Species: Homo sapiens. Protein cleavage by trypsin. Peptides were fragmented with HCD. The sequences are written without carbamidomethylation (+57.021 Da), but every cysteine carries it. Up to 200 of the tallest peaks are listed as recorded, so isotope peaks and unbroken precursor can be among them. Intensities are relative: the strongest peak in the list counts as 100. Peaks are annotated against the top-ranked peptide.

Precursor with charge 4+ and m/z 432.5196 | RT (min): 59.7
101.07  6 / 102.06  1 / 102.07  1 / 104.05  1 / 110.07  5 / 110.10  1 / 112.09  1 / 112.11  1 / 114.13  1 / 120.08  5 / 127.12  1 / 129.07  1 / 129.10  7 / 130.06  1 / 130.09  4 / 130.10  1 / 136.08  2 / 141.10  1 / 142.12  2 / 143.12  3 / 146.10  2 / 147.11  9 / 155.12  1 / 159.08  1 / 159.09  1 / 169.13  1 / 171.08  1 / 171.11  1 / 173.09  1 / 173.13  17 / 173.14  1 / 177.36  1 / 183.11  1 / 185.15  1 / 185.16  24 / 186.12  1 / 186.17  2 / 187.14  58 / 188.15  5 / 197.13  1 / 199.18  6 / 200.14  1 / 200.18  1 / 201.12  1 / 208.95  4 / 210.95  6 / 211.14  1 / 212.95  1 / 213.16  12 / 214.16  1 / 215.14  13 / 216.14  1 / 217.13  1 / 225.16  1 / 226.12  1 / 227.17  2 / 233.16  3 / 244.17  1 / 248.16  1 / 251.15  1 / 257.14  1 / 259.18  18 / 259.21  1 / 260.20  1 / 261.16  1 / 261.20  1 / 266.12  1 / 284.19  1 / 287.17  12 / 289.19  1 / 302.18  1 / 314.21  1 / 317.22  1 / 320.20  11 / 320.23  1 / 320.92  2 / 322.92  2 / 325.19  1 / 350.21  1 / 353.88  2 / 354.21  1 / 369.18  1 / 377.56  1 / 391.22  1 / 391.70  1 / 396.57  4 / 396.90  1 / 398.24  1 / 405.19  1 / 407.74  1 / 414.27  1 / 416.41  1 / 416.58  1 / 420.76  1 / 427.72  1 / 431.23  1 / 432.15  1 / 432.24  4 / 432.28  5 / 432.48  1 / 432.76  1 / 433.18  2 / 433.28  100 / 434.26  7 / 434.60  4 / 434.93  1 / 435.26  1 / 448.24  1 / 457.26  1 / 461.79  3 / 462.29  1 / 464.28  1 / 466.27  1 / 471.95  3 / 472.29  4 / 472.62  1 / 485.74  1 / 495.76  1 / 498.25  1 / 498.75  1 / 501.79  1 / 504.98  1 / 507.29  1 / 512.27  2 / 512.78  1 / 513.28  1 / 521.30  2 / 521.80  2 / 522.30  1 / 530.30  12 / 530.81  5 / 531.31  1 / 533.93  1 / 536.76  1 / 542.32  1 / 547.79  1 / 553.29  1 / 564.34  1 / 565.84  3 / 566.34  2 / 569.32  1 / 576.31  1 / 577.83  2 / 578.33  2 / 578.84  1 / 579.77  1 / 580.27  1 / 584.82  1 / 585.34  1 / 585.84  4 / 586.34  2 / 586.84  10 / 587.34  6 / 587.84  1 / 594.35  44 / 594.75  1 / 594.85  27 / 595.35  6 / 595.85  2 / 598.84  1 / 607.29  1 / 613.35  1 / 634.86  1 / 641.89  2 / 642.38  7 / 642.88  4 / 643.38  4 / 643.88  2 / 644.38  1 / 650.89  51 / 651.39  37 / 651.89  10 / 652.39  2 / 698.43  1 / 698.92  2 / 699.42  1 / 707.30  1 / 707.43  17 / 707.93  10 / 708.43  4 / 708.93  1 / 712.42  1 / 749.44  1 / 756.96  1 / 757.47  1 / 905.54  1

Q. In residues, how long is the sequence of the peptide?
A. Its length is 16 residues.

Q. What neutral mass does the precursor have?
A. In daltons, 1726.049, from (m/z − 1.00728) × 4.

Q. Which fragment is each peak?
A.
ion	m/z
y1	147.11
y2	260.20
y7 3+	289.19
y8 2+	461.79
y9 3+	353.88
y10 2+	565.84
y10 3+	377.56
y11 2+	594.35
y11 3+	396.57
y12 2+	650.89
y12 3+	434.26
y13 2+	707.43
y13 3+	471.95
y14 3+	504.98
b2	215.14
b3	314.21
y1-H2O	129.10
y1-NH3	130.09
y8-NH3	905.54
y11-NH3 2+	585.84
y12-NH3 2+	642.38
y13-NH3 2+	698.92
b2-H2O	197.13
b10-H2O 2+	472.29
a2	187.14
internal GA-CO	101.07
internal GA	129.07
internal LG-CO	143.12
internal LG	171.11
internal LV-CO	185.16
internal LL-CO	199.18
internal LV	213.16
internal LL	227.17
internal HI	251.15
internal GAH	266.12
internal LLG	284.19
Imm-H	110.07
Imm-R-NH3	112.09
internal GA-CO 13C	102.07
y1-H2O 13C	130.10
internal LV-CO 13C	186.17
a2 13C	188.15
internal LL-CO 13C	200.18
internal LV 13C	214.16
b2 13C	216.14
y9 3+ 13C	354.21
y11 3+ 13C	396.90
y12 3+ 13C	434.60
y12 3+ 13C2	434.93
y8 2+ 13C	462.29
y10 2+ 13C	566.34
y11-NH3 2+ 13C	586.34
y11 2+ 13C	594.85
y11 2+ 13C2	595.35
y11 2+ 13C3	595.85
y12-NH3 2+ 13C	642.88
y12-NH3 2+ 13C2	643.38
y12-NH3 2+ 13C3	643.88
y12 2+ 13C	651.39
y12 2+ 13C2	651.89
y12 2+ 13C3	652.39
y13 2+ 13C	707.93
y13 2+ 13C2	708.43
y13 2+ 13C3	708.93

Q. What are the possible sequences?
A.
* TLVLLGAHGVGRRHIK (confidence 99%)

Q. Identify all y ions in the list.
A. y1, y2, y7, y8, y9, y10, y11, y12, y13 and y14.

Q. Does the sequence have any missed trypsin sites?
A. 2, on the C-terminal side of R12 and R13.